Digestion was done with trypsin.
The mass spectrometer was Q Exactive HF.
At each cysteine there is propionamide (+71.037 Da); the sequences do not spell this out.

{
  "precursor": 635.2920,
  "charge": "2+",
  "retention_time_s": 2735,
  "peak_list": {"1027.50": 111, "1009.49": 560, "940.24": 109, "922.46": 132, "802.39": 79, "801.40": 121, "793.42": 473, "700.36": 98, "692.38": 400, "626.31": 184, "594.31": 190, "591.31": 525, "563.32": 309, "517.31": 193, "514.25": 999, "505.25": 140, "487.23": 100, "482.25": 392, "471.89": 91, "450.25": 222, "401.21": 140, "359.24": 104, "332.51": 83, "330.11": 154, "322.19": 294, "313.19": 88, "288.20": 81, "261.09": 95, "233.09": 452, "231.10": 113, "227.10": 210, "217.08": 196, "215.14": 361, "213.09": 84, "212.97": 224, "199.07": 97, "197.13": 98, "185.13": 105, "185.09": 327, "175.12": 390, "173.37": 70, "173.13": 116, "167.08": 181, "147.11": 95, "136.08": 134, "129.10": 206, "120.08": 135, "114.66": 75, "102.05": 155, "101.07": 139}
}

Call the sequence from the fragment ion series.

The neutral mass calculated from the precursor m/z 635.2920 and charge 2+ is 1268.569 Da.

The y ladder begins at 19.018 (water plus a proton) and is read from the C-terminus:
y1 175.12: +156.10 = R
y2 322.19: +147.07 = F
y3 450.25: +128.06 = Q
y4 563.32: +113.07 = L/I
y5 692.38: +129.06 = E
y6 793.42: +101.04 = T
y7 922.46: +129.04 = E
y8 1009.49: +87.03 = S
How far from the last y ion to MH+? 260.09 = a gap that may be E + M (this step gives no order)

Sequence with mass gaps: (260.09 Da)SETELQFR. Each L may be isoleucine.

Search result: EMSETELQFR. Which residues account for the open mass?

The gap of 260.09 is EM, calculated 260.083.
Whole peptide: calculated 1268.571 Da, measured 1268.569.

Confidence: 99%
Assigned peaks:
1009.49 → y8
793.42 → y6
233.09 → a2
692.38 → y5
175.12 → y1
563.32 → y4
322.19 → y2
450.25 → y3
102.05 → a1
330.11 → b3-18
505.25 → y8^2+
101.07 → imm Q
120.08 → imm F
922.46 → y7
261.09 → b2